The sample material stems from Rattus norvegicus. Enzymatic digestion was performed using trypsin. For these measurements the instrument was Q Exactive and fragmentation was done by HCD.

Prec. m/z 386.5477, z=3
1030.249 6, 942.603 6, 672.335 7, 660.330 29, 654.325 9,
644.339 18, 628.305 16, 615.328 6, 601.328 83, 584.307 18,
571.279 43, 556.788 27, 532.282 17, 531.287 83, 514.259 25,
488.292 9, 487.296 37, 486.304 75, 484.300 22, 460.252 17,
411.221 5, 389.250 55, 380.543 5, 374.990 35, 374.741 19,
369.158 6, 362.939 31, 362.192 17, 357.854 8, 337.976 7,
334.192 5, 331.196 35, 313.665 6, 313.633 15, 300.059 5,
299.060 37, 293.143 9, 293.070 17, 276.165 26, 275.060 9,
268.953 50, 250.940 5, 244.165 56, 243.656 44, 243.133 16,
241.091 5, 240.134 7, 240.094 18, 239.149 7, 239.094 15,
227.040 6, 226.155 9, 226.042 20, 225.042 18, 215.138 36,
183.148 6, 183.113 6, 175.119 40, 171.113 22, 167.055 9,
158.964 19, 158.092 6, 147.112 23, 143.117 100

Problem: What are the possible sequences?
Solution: VREEGTPLTR - 99%

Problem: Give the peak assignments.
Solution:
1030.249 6 unassigned, 942.603 6 unassigned, 672.335 7 b6, 660.330 29 unassigned, 654.325 9 b6-H2O,
644.339 18 a6, 628.305 16 unassigned, 615.328 6 unassigned, 601.328 83 unassigned, 584.307 18 unassigned,
571.279 43 b5, 556.788 27 unassigned, 532.282 17 unassigned, 531.287 83 unassigned, 514.259 25 b4,
488.292 9 unassigned, 487.296 37 unassigned, 486.304 75 y4, 484.300 22 unassigned, 460.252 17 unassigned,
411.221 5 unassigned, 389.250 55 y3, 380.543 5 p-H2O^3+, 374.990 35 unassigned, 374.741 19 unassigned,
369.158 6 unassigned, 362.939 31 unassigned, 362.192 17 unassigned, 357.854 8 unassigned, 337.976 7 unassigned,
334.192 5 unassigned, 331.196 35 unassigned, 313.665 6 unassigned, 313.633 15 unassigned, 300.059 5 unassigned,
299.060 37 unassigned, 293.143 9 unassigned, 293.070 17 unassigned, 276.165 26 y2, 275.060 9 unassigned,
268.953 50 unassigned, 250.940 5 unassigned, 244.165 56 unassigned, 243.656 44 y4^2+, 243.133 16 unassigned,
241.091 5 unassigned, 240.134 7 unassigned, 240.094 18 unassigned, 239.149 7 b2-NH3, 239.094 15 unassigned,
227.040 6 unassigned, 226.155 9 unassigned, 226.042 20 unassigned, 225.042 18 unassigned, 215.138 36 unassigned,
183.148 6 unassigned, 183.113 6 unassigned, 175.119 40 y1, 171.113 22 unassigned, 167.055 9 unassigned,
158.964 19 unassigned, 158.092 6 y1-NH3, 147.112 23 unassigned, 143.117 100 unassigned

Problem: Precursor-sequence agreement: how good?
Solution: Error in ppm: +1.1 (calculated m/z 386.5473).